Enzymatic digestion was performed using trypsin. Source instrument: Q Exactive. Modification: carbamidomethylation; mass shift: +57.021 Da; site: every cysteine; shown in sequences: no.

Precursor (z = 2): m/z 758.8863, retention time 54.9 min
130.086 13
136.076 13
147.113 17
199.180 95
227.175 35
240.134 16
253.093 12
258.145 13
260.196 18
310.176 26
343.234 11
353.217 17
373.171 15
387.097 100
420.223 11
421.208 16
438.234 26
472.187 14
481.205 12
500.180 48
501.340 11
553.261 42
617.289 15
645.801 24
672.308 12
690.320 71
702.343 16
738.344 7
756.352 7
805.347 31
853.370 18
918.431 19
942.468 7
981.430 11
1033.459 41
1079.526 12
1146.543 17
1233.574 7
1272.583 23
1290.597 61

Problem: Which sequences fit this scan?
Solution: LLGSLDIDHN(deam)QYK, 99%

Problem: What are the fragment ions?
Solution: 130.086 [y1-NH3]; 136.076 [immonium Y]; 147.113 [y1]; 199.180 [a2]; 227.175 [b2]; 240.134 [internal LGS-H2O]; 253.093 [internal DH]; 258.145 [internal LGS]; 310.176 [y2]; 353.217 [b4-H2O]; 373.171 [internal GSLD]; 420.223 [y3-H2O]; 421.208 [y3-NH3]; 438.234 [y3]; 481.205 [internal DIDH]; 553.261 [y4]; 617.289 [y10++]; 645.801 [y11++]; 690.320 [y5]; 702.343 [y12++]; 805.347 [y6]; 918.431 [y7]; 1033.459 [y8]; 1146.543 [y9]; 1233.574 [y10]; 1272.583 [y11-H2O]; 1290.597 [y11]

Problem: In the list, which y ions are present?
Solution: y1, y2, y3, y4, y5, y6, y7, y8, y9, y10, y11 and y12.

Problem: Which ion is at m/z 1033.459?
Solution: The peak at m/z 1033.459 is the ion y8, which here means the last 8 residues (DIDHNQYK), charge 1+.

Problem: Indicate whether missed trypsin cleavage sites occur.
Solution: None present.

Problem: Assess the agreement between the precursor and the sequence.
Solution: m/z calculated: 758.8857. Resulting error: +0.7 ppm.